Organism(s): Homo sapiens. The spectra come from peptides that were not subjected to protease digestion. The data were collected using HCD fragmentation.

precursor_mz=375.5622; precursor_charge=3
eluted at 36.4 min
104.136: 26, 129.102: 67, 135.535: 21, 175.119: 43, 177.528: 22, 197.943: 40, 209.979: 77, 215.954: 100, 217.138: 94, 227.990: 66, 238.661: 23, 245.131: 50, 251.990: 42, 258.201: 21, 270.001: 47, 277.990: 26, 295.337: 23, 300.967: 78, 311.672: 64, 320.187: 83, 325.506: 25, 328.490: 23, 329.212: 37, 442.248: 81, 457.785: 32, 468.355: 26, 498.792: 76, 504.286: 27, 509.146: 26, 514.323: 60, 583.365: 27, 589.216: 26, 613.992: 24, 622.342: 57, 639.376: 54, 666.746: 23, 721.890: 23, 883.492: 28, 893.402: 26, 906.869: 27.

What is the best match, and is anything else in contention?
KIMLPPRNR (99%)

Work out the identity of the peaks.
y5++ 320.19
y7++ 442.25
y8++ 498.79
y5-NH3++ 311.67
y5-NH3 622.34
y1 175.12
y7 883.49
b5 583.37

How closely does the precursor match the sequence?
Calc. m/z 375.5622, error 0.0 ppm.

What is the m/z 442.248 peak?
Identity of m/z 442.248: y7++ - the last 7 residues (MLPPRNR), charge 2+.

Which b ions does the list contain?
b5.

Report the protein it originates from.
V-type proton ATPase catalytic subunit A (ATP6V1A, P38606), residues 165 to 173.